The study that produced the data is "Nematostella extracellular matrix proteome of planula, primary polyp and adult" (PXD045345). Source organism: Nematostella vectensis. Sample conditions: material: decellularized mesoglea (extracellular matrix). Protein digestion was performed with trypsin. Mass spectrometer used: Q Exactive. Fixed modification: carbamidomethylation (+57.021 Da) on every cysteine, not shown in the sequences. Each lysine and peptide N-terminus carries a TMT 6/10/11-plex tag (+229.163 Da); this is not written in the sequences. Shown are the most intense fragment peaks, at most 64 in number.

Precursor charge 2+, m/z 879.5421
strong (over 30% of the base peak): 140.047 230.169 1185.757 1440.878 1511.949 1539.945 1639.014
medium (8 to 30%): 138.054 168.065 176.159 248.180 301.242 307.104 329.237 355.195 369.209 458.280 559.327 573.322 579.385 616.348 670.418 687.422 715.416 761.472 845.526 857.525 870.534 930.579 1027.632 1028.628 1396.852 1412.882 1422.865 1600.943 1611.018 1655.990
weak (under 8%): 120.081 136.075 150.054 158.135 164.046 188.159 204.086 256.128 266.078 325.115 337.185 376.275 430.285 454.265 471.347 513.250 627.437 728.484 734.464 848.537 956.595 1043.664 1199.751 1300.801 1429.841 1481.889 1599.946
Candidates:
1. VETGVLKPGTVVT [0.99]
PTMs: only the fixed ones
Calculated mass: 1757.0704 Da
Cleavages seen: 11 of 12
What each peak is: cleaved tag (230.169), internal PGT (256.128), a1 (301.242), b1 (329.237), internal PGTV (355.195), a2 (430.285), internal PGTVV (454.265), b2 (458.280), internal LK (471.347), b3 (559.327), y6 (573.322), b4 (616.348), internal GVLK (627.437), b9++ (670.418), a5 (687.422), b5 (715.416), b11-H2O++ (761.472), prec-H2O++ (870.534), y7 (930.579), y8 (1043.664), b7 (1185.757), y10 (1199.751), y11 (1300.801), a10 (1412.882), b10-H2O (1422.865), y12 (1429.841), b10 (1440.878), a11 (1511.949), b11 (1539.945), a12 (1611.018), b12 (1639.014)